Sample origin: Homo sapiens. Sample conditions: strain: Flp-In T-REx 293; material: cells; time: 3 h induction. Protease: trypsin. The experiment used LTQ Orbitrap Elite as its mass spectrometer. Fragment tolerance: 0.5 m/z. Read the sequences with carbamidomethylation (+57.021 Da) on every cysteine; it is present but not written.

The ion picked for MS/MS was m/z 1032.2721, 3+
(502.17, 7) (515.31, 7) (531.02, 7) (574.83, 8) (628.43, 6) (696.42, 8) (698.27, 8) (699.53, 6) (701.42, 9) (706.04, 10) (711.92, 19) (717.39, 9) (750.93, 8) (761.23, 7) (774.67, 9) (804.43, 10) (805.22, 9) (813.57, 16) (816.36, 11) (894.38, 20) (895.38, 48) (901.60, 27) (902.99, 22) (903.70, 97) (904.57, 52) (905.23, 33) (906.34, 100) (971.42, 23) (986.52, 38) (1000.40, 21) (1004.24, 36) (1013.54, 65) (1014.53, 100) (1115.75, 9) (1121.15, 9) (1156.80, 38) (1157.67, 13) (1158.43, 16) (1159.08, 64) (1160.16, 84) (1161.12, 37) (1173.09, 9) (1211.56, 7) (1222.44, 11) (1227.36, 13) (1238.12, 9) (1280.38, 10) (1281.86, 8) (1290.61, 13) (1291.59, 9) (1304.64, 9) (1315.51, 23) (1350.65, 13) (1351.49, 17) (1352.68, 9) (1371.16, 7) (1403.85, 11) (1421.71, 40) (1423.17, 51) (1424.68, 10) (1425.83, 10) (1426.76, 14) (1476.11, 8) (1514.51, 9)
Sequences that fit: unassigned